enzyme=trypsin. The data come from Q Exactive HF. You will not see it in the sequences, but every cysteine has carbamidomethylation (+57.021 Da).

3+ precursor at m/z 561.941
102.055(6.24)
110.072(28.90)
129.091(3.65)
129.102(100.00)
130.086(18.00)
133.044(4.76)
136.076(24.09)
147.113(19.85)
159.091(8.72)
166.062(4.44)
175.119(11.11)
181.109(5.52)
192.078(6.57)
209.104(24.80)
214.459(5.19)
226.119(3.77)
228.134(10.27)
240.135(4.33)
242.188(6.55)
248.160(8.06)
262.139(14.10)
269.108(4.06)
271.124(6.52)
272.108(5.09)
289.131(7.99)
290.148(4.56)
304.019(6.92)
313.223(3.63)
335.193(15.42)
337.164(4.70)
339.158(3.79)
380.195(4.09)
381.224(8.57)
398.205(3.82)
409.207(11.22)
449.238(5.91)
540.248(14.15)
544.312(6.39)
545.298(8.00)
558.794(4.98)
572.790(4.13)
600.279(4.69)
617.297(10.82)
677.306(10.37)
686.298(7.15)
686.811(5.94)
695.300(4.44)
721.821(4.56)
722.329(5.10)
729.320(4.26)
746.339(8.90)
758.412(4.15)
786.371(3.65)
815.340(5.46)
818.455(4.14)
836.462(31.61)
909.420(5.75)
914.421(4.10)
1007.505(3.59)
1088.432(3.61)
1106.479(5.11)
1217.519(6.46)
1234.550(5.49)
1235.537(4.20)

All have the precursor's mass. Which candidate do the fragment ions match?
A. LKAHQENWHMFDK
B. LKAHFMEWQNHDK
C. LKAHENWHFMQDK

A, LKAHQENWHMFDK.

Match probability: 0.99
Fragment assignments:
imm(E): 102.055
imm(H): 110.072
y1-18: 129.102
y1-17: 130.086
y1: 147.113
imm(W): 159.091
b2: 242.188
y2: 262.139
b3: 313.223
AHQ internal: 337.164
y5(2+): 339.158
y3: 409.207
y4: 540.248
b9(2+): 572.790
y5: 677.306
y10(2+): 686.298
y11(2+): 721.821
y11(2+) isotope: 722.329
b8: 1007.505
y8: 1106.479